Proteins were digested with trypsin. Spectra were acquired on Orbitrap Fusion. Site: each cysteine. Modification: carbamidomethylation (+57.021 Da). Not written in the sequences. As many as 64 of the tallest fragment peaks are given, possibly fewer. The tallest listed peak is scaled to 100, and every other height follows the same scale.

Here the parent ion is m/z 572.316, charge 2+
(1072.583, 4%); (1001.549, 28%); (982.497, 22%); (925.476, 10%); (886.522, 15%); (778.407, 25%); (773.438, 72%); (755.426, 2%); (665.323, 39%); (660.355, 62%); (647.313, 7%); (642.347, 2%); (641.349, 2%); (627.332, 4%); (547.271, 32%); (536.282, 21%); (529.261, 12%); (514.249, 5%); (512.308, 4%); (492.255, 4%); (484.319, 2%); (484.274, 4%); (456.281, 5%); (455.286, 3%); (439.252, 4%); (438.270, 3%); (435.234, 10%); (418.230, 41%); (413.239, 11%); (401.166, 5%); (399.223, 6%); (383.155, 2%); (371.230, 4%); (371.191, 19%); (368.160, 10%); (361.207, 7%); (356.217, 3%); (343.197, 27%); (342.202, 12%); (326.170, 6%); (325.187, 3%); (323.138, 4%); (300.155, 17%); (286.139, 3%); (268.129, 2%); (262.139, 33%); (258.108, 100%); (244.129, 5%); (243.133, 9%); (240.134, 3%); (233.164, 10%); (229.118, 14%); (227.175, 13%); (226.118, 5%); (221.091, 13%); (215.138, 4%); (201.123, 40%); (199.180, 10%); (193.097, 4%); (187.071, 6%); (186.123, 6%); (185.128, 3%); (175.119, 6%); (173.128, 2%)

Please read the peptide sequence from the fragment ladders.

Precursor neutral mass is 1142.617 Da (m/z 572.316, charge state 2+).

For the y series, read from the C-terminus and start from water plus a proton (19.018):
y2 262.139: +243.121 = a gap consistent with D + K, or R + S
y3 361.207: +99.068 = V
y4 418.230: +57.023 = G
y5 547.271: +129.041 = E
y6 660.355: +113.084 = L/I
y7 773.438: +113.083 = L/I
y8 886.522: +113.084 = L/I
y9 1001.549: +115.027 = D
y10 1072.583: +71.034 = A
Step from the last y ion to MH+: 71.04 = A

b ions: N-terminus first, starting mass one proton (1.007):
b ion 258.108: +257.101 = a gap consistent with A + W, or C(+57.02) + P, or E + Q
b ion 371.191: +113.083 = L/I
b ion 484.274: +113.083 = L/I

From these steps alone: AADLLLEGV(243.121 Da). L = Leu or Ile.

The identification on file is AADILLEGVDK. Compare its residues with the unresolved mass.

243.121 Da is DK, whose residues add up to 243.122.
Total: 1142.618 Da calculated, 1142.617 Da from the precursor.

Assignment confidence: 0.99
Peak assignments: [(258.108, "b3"), (773.438, "y7"), (660.355, "y6"), (418.230, "y4"), (201.123, "int(DI-CO)"), (262.139, "y2"), (547.271, "y5"), (1001.549, "y9"), (343.197, "y3-H2O"), (371.191, "b4"), (300.155, "int(ADI)"), (886.522, "y8"), (229.118, "int(DI)"), (227.175, "int(IL)"), (529.261, "y5-H2O"), (342.202, "int(DIL)"), (413.239, "int(ADIL)"), (199.180, "int(IL-CO)"), (243.133, "int(LE)"), (361.207, "y3"), (399.223, "int(LEGV)"), (187.071, "int(AD)"), (456.281, "a5"), (244.129, "y2-H2O"), (401.166, "int(EGVD)"), (484.274, "b5"), (1072.583, "y10"), (215.138, "int(LE-CO)"), (286.139, "int(EGV)"), (356.217, "int(LLE)"), (455.286, "int(DILL)"), (268.129, "int(EGV-H2O)"), (642.347, "y6-H2O"), (755.426, "y7-H2O")]
Further peaks fit a co-eluting peptide: YGFIETPYR [z=2] - y1 175.119, b2 221.091, b3 368.160, y3 435.234, y4 536.282, y5 665.323, y6 778.407, y7 925.476, y8 982.497